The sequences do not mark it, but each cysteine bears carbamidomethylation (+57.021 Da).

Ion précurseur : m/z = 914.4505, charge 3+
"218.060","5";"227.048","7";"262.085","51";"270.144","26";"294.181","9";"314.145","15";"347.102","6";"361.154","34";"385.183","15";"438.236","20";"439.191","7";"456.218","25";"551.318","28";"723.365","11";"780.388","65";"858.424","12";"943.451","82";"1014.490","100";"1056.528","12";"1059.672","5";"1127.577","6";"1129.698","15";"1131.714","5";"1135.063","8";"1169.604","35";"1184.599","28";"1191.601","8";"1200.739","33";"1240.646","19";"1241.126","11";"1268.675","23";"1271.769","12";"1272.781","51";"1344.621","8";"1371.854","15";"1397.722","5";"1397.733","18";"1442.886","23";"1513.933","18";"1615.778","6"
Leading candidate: TCVINNRPTIVECGIAYGGDIGSFK
Est. probability: 0.99
Calculated monoisotopic mass: 2740.3313 Da; Error: -0.6 ppm; Backbone bonds with an ion: 16 of 24; Neutral mass: 2740.330 Da
Peak assignments: CG internal 218.060, b2 262.085, y2 294.181, ECG internal 347.102, b3 361.154, y4 438.236, y5 551.318, y7 723.365, y8 780.388, b7 858.424, y9 943.451, y10 1014.490, b9 1056.528, y11 1127.577, b10 1169.604, y12 1184.599, y23++ 1240.646, b11 1268.675, y13 1344.621, b12 1397.722

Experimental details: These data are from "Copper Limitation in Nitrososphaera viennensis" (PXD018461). Sample species: Nitrososphaera viennensis EN76. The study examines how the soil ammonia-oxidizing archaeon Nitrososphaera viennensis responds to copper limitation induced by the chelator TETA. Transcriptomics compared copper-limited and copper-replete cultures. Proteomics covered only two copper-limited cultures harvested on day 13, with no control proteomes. Sample conditions: strain: EN76; material: cells; treatment: copper limitation (TETA chelator); time: 13 days; extract: TRIzol protein extract. The protease here was trypsin. The instrument in this experiment was Q Exactive Plus. These are deconvoluted peaks, so an ion of higher charge, the precursor included, can appear at its 1+ m/z.